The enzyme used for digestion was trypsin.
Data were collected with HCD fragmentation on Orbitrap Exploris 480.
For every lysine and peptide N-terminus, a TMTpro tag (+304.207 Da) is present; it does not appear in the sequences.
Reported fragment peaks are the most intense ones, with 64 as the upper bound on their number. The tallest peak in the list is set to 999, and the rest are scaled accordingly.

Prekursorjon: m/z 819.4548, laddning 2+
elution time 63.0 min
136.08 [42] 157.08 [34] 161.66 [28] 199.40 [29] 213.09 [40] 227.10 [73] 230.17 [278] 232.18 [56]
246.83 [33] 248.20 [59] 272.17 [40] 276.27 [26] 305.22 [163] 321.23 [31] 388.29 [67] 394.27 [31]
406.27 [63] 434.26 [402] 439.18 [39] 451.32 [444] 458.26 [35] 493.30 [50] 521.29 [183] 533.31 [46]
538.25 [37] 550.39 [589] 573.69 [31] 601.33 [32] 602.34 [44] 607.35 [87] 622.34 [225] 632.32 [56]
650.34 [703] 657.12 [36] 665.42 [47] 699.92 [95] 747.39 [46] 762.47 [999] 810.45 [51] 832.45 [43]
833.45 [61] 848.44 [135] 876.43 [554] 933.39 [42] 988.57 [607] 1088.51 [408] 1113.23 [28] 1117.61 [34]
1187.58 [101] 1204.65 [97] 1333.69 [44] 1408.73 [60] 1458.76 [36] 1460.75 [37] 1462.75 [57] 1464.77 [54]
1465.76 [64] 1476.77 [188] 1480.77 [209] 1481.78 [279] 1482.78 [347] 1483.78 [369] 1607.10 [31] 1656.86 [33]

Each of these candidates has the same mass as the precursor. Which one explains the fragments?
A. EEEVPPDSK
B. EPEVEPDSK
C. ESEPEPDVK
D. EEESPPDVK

ESEPEPDVK, choice C.

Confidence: near certain, 99%
Annotated peaks:
213.09  int. PD
227.10  int. EP
305.22  whole tag
406.27  a1
434.26  b1
439.18  int. PEPD
451.32  y1
493.30  a2
521.29  b2
538.25  int. PEPDV
550.39  y2
622.34  a3
632.32  b3-H2O
650.34  b3
665.42  y3
747.39  b4
762.47  y4
810.45  precursor-H2O++
848.44  a5
876.43  b5
988.57  y6
1088.51  b7
1117.61  y7
1187.58  b8
1204.65  y8